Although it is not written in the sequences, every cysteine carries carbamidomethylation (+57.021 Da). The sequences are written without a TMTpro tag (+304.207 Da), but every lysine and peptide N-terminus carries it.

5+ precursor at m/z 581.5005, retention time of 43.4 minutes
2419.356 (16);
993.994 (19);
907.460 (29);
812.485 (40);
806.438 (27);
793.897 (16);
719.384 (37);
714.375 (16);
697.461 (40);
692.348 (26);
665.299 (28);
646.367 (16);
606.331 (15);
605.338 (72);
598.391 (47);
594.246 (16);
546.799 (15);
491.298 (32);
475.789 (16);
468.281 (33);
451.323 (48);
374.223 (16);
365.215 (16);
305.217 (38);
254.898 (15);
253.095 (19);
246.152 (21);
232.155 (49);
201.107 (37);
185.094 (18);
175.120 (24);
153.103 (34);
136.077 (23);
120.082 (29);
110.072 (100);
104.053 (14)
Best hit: WNNTPMDEALHFGHHDVFK
How sure: confident, 99%
Modifications: only the fixed ones
Calculated mass: 2902.4470 Da
Matched intensity: 55%
From protein: Glutaminase kidney isoform, mitochondrial (Gls, D3Z7P3)
Location: 624-642
Precursor neutral mass: 2902.466 Da
Peaks accounted for: 104.053 (immonium M), 110.072 (immonium H), 120.082 (immonium F), 253.095 (HD internal), 305.217 (tag ion), 451.323 (y1), 491.298 (b1), 598.391 (y2), 605.338 (b2), 697.461 (y3), 714.375 (y9++), 719.384 (b3), 806.438 (y11++), 812.485 (y4), 993.994 (y14++)

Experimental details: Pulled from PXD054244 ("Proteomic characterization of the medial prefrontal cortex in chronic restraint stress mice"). Sample origin: Mus musculus. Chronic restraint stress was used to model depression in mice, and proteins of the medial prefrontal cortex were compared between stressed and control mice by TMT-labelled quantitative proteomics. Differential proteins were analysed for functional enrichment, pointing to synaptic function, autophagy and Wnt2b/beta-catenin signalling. Sample conditions: material: medial prefrontal cortex. Protease: trypsin. The instrument was Orbitrap Fusion Lumos.